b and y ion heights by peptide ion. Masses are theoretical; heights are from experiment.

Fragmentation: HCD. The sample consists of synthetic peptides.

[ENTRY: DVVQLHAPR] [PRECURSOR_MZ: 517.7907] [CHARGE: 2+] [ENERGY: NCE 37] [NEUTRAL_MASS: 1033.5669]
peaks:
peak 175.119 16 y1
peak 215.103 91 b2
peak 240.638 15 y4^2
peak 272.172 42 y2
peak 297.180 10 y5^2
peak 314.171 23 b3
peak 343.209 55 y3
peak 361.209 9 y6^2
peak 410.743 26 y7^2
peak 442.230 10 b4
peak 460.277 3 y8^2
peak 480.268 100 y4
peak 555.314 4 b5
peak 593.352 83 y5
peak 692.373 3 b6
peak 721.410 86 y6
peak 763.410 1 b7
peak 820.479 56 y7

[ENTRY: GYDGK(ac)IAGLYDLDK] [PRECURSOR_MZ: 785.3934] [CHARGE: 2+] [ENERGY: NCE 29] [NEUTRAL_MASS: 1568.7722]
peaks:
peak 147.113 5 y1
peak 221.092 14 b2
peak 262.140 11 y2
peak 336.119 10 b3
peak 375.224 11 y3
peak 393.140 3 b4
peak 490.251 15 y4
peak 563.246 19 b5
peak 653.314 19 y5
peak 676.330 6 b6
peak 747.367 4 b7
peak 766.398 7 y6
peak 804.389 2 b8
peak 823.420 55 y7
peak 894.457 100 y8
peak 917.473 2 b9
peak 1007.541 74 y9
peak 1177.646 7 y10
peak 1234.668 13 y11
peak 1349.695 11 y12

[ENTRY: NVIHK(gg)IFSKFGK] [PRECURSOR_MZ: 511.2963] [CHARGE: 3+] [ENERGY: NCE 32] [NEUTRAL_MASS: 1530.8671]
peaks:
peak 147.113 8 y1
peak 204.134 14 y2
peak 214.119 27 b2
peak 283.668 1 y5^2
peak 327.203 4 b3
peak 351.203 22 y3
peak 353.703 1 b5^2
peak 357.203 5 y6^2
peak 413.745 1 y7^2
peak 464.262 4 b4
peak 479.298 8 y4
peak 534.814 10 y8^2
peak 566.330 27 y5
peak 603.343 68 y9^2
peak 659.885 100 y10^2
peak 664.877 23 b10^2
peak 693.388 2 b11^2
peak 706.399 6 b5
peak 709.419 21 y11^2
peak 713.398 43 y6
peak 819.484 3 b6
peak 826.482 18 y7
peak 1068.620 18 y8

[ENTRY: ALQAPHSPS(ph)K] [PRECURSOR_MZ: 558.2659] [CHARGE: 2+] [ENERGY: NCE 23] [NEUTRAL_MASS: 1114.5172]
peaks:
peak 147.113 6 y1
peak 185.128 27 b2
peak 313.187 62 b3
peak 366.657 4 y6^2
peak 384.224 36 b4
peak 466.205 64 y8^2
peak 498.196 8 y4
peak 522.747 15 y9^2
peak 618.336 7 b6
peak 705.368 8 b7
peak 732.308 100 y6
peak 803.345 78 y7
peak 931.403 3 y8

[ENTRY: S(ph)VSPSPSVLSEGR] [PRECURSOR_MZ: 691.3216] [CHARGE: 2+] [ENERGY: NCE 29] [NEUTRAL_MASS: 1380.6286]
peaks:
peak 175.119 3 y1
peak 232.140 8 y2
peak 267.074 20 b2
peak 354.106 27 b3
peak 361.183 3 y3
peak 422.730 38 y8^2
peak 448.215 16 y4
peak 466.246 10 y9^2
peak 514.772 63 y10^2
peak 538.191 2 b5
peak 558.288 50 y11^2
peak 561.299 22 y5
peak 660.367 7 y6
peak 747.400 8 y7
peak 844.452 84 y8
peak 931.484 31 y9
peak 1028.537 100 y10
peak 1115.569 12 y11

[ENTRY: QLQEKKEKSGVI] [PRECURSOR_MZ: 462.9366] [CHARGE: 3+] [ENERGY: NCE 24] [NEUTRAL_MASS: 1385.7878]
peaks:
peak 132.102 100 y1
peak 242.150 15 b2
peak 380.732 23 y7^2
peak 444.779 85 y8^2
peak 499.251 15 b4
peak 509.301 23 y9^2
peak 573.330 92 y10^2
peak 628.354 92 b11^2
peak 629.872 62 y11^2
peak 632.361 23 y6
peak 760.456 8 y7

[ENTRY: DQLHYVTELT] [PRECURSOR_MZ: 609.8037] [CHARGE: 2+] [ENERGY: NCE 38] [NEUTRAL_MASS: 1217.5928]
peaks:
peak 120.066 69 y1
peak 233.150 24 y2
peak 244.093 31 b2
peak 357.177 9 b3
peak 429.211 2 b7^2
peak 494.236 100 b4
peak 657.299 80 b5
peak 725.372 7 y6
peak 756.367 45 b6
peak 857.415 16 b7
peak 986.458 19 b8
peak 1099.542 1 b9

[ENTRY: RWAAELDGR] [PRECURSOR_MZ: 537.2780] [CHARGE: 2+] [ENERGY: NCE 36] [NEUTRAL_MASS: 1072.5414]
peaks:
peak 175.119 7 y1
peak 232.140 100 y2
peak 343.188 2 b2
peak 347.167 1 y3
peak 414.225 2 b3
peak 460.251 5 y4
peak 485.262 4 b4
peak 589.294 1 y5
peak 614.305 18 b5
peak 660.331 4 y6
peak 727.389 5 b6
peak 731.368 11 y7
peak 842.416 49 b7
peak 899.437 3 b8
peak 917.448 18 y8

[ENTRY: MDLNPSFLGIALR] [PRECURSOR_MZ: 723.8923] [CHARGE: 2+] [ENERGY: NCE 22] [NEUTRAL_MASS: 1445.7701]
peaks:
peak 175.119 4 y1
peak 247.075 17 b2
peak 288.203 2 y2
peak 359.240 13 y3
peak 360.159 17 b3
peak 472.324 1 y4
peak 474.202 51 b4
peak 487.295 13 y9^2
peak 529.346 13 y5
peak 544.317 11 y10^2
peak 571.254 2 b5
peak 600.859 8 y11^2
peak 642.430 13 y6
peak 658.286 2 b6
peak 789.498 5 y7
peak 805.355 2 b7
peak 876.530 6 y8
peak 918.439 5 b8
peak 973.583 100 y9
peak 1087.626 15 y10
peak 1159.582 2 b11
peak 1200.710 3 y11
peak 1315.737 1 y12

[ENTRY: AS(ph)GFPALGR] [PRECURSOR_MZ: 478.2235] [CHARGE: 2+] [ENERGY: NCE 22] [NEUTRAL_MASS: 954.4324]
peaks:
peak 232.140 5 y2
peak 239.043 3 b2
peak 257.161 25 y5^2
peak 296.064 2 b3
peak 330.695 3 y6^2
peak 345.224 3 y3
peak 416.262 4 y4
peak 443.133 9 b4
peak 513.314 100 y5
peak 660.383 4 y6
peak 717.404 7 y7